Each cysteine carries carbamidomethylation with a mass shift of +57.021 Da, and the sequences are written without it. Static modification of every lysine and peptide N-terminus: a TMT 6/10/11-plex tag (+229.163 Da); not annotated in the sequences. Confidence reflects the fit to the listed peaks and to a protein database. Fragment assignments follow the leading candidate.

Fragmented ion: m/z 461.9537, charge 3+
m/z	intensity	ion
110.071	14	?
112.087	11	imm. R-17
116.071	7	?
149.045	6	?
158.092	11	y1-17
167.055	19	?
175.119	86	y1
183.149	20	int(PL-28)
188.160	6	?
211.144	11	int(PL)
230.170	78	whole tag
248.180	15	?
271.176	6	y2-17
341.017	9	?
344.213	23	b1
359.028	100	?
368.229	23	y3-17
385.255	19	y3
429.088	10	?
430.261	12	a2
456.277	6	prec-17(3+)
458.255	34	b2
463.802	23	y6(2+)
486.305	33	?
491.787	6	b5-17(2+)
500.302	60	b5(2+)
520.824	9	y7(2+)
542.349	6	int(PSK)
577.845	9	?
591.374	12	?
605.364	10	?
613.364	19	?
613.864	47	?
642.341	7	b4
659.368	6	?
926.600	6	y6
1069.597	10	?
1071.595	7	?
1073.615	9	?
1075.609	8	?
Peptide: NNPSKPLR (99%)
Modifications: only the fixed ones | Monoisotopic mass: 1382.8400 Da | Error: -0.5 ppm | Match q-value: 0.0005 | Protein match: WD repeat-containing protein 1 (Wdr1, O88342) | Precursor neutral mass: 1382.839 Da

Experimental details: Sample organism: Mus musculus. Sample details: material: primary lung fibroblasts; tmt channels: control, hypoosmotic, hyperosmotic, low temperature, high temperature (duplicates) mixed in one run. Proteins were proteolysed with trypsin. Measured on Q Exactive (HCD).